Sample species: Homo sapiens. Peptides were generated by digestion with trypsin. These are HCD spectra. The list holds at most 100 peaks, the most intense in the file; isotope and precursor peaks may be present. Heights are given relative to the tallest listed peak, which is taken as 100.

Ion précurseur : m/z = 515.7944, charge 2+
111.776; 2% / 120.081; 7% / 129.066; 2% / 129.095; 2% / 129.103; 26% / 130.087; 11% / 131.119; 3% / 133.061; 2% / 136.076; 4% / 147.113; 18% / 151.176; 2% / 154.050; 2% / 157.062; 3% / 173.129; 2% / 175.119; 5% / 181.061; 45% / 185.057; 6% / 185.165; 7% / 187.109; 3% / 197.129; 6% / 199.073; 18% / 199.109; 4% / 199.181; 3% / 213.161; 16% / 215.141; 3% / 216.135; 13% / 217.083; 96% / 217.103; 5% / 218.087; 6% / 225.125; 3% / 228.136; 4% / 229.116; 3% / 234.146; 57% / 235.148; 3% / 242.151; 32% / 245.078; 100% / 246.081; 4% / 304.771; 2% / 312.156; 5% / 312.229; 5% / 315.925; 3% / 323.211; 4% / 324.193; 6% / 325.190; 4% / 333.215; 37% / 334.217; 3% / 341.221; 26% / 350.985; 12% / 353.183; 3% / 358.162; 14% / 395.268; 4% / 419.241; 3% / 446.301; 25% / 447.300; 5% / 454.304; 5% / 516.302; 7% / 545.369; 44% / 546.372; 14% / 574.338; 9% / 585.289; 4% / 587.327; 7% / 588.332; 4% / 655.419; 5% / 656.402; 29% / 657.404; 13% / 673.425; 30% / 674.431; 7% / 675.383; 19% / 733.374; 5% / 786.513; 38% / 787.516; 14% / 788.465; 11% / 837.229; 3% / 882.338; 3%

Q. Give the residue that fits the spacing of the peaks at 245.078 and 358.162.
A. The spacing of 113.084 matches leucine or isoleucine (L/I), whose residue mass is 113.084.

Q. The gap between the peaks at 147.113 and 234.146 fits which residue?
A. Difference 87.033, in line with serine (S) (residue mass 87.032).

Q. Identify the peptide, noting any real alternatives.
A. DQ(deam)LQVLVSK (prob. 99%)

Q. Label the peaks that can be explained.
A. 129.103 [y1-H2O]; 130.087 [y1-NH3]; 147.113 [y1]; 185.165 [VL-CO internal]; 187.109 [VS internal]; 213.161 [VL internal]; 215.141 [y4-NH3++]; 216.135 [y2-H2O]; 217.083 [a2]; 218.087 [a2 isotope]; 228.136 [QV internal]; 234.146 [y2]; 235.148 [y2 isotope]; 242.151 [LQ internal]; 245.078 [b2]; 246.081 [b2 isotope]; 312.229 [VLV internal]; 333.215 [y3]; 334.217 [y3 isotope]; 341.221 [LQV internal]; 358.162 [b3]; 446.301 [y4]; 447.300 [y4 isotope]; 454.304 [LQVL internal]; 545.369 [y5]; 546.372 [y5 isotope]; 585.289 [b5]; 655.419 [y6-H2O]; 656.402 [y6-NH3]; 657.404 [y6-NH3 isotope]; 673.425 [y6]; 674.431 [y6 isotope]; 786.513 [y7]; 787.516 [y7 isotope]

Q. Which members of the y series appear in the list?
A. y1, y2, y3, y4, y5, y6 and y7.